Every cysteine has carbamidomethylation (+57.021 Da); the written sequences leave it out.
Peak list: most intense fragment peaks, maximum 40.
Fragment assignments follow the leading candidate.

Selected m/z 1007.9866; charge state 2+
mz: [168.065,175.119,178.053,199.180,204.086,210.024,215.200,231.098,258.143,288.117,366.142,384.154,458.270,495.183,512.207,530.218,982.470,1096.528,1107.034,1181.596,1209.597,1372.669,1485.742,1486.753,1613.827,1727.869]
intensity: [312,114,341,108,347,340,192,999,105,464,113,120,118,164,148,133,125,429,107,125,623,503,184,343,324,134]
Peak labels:
199.180: a(2)
231.098: y(2)
288.117: y(3)
384.154: y(4)-H2O
512.207: y(5)-H2O
530.218: y(5)
982.470: b(9)
1096.528: b(10)
1209.597: b(11)
1372.669: b(12)
1485.742: b(13)
1613.827: b(14)
1727.869: b(15)
Top hit: LISVDTEHSNIYLQNGPD
Chance of being right: 0.90
Mods: none; Bonds covered: 8 of 17; Precursor neutral mass: 2013.959 Da; Termini: one end was not made by the enzyme; Order not shown by the fragments: L1-S9, P17-D18

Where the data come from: The analysed material came from Homo sapiens. Recorded for this sample: material: depleted plasma; time: baseline; treatment: none (pre-treatment); clinical group: axial spondyloarthritis, responder. Cleaved with trypsin. Instrument = Q Exactive HF.